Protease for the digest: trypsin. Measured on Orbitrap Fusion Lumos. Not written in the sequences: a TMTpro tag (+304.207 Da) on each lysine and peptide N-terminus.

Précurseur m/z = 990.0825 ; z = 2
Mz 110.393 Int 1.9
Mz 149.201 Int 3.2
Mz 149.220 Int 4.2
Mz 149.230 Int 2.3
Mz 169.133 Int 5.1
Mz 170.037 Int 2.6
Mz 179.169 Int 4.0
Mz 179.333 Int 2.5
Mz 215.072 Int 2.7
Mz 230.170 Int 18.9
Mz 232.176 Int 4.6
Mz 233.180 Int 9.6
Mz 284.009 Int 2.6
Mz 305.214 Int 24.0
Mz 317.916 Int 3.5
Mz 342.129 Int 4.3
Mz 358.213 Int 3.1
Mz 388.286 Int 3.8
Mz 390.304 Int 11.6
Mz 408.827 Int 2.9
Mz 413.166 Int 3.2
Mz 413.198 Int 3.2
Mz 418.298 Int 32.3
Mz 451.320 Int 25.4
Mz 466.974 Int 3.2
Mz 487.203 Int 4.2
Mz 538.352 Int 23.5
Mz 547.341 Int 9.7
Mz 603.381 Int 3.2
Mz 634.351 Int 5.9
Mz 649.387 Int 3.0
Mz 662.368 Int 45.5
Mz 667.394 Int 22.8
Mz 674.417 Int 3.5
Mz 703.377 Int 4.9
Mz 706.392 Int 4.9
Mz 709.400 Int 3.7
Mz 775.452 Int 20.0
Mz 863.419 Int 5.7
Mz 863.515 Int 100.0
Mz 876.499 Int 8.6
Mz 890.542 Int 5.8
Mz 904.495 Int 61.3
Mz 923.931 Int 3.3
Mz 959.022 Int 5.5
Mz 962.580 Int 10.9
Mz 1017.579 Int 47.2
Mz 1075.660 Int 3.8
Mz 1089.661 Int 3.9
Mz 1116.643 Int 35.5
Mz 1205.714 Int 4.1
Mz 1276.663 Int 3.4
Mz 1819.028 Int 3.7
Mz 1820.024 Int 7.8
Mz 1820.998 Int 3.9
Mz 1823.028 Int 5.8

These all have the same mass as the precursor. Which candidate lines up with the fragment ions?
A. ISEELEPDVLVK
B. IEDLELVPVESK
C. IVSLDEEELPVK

Answer: B
b and y ions matched in the spectrum: 3 for A, 13 for B and 2 for C.

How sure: very high
Fragment assignments: y(1) 451.32 | y(2) 538.35 | y(3) 667.39 | y(5) 863.52 | y(6) 962.58 | y(7) 1075.66 | b(1) 418.30 | b(2) 547.34 | b(3) 662.37 | b(4) 775.45 | b(5) 904.50 | b(6) 1017.58 | b(7) 1116.64 | y(3)-18 649.39 | a(1) 390.30 | a(5) 876.50 | int(EDLE) 487.20 | intact tag 305.21